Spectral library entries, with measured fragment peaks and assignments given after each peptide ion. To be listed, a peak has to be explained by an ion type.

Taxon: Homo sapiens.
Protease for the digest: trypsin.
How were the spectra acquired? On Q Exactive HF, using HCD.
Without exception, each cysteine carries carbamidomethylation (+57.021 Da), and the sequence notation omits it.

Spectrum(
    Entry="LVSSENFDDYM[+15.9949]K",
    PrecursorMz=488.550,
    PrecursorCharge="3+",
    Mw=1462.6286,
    m_z=[120.08,129.10,130.09,136.08,147.11,185.17,213.16,230.15,294.15,393.21,457.21,508.24,572.24,623.27,687.26],
    i=[100,46,13,37,18,48,26,13,17,13,14,17,20,19,23],
    label=["Imm-F","y1-H2O","y1-NH3","Imm-Y","y1","a2","b2","y2-CH4SO","y2","y3-CH4SO","y3","y4-CH4SO","y4","y5-CH4SO","y5"]
)
Certainty: 99%

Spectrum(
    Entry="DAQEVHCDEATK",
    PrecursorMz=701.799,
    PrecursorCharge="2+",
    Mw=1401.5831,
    m_z=[129.10,130.09,147.11,159.08,187.07,248.16,258.11,298.10,315.13,319.20,405.11,413.13,444.17,542.16,563.27,723.29,842.34,860.36,959.43,1084.41],
    i=[76,32,55,80,55,47,38,19,49,17,31,32,51,21,18,63,29,100,41,22],
    label=["y1-H2O","y1-NH3","y1","a2","b2","y2","internal QE","internal HC","b3","y3","internal CDE","internal HCD","b4","internal HCDE","y5","y6","y7-H2O","y7","y8","b9"]
)
Certainty: 99%

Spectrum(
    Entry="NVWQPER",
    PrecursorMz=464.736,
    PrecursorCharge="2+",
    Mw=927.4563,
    m_z=[158.09,159.09,175.12,186.12,214.12,384.19,401.21,512.25,529.27,715.35],
    i=[13,24,34,83,17,18,41,12,18,100],
    label=["y1-NH3","Imm-W","y1","a2","b2","y3-NH3","y3","y4-NH3","y4","y5"]
)
Certainty: 99%